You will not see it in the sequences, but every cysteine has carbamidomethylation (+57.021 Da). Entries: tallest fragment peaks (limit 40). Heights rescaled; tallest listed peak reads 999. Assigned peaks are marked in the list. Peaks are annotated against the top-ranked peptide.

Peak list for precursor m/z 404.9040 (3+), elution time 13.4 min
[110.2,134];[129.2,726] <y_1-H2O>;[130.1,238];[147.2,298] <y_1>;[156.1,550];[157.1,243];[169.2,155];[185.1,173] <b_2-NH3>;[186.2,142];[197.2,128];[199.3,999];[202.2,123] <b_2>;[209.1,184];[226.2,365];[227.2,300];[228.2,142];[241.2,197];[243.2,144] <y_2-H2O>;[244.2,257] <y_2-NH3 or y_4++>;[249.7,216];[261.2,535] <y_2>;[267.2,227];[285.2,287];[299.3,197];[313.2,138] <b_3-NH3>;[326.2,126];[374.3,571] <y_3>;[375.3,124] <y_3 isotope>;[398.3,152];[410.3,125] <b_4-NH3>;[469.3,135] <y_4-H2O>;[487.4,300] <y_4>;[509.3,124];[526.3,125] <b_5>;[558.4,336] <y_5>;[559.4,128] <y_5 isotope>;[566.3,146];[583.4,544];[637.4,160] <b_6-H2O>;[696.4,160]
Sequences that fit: {"SNKPVEALLNK": 0.99}
PTMs: none; Elemental formula: C53H93N15O17; Error: +2.3 ppm; Matched intensity: 42%; Bonds covered: 7 of 10; Source protein: Protein translocase subunit SecY (secY, A9A599); Precursor neutral mass: 1211.690 Da; Stretches of unproven order: S1-N2, K3-V5

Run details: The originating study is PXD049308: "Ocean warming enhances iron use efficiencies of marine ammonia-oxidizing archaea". Source species: Nitrosopumilus maritimus SCM1. Mid-exponential cells; proteins extracted by modified bead-beating method, trypsin digested; LC-MS/MS on Dionex nanoLC coupled to Thermo Orbitrap Fusion. Recorded for this sample: strain: SCM1; material: whole cells; medium: trace metal clean medium with 1 mM ammonia. Proteins were subjected to digestion with trypsin. Spectrometer: Orbitrap Fusion. Fragment tolerance: 0.5 m/z.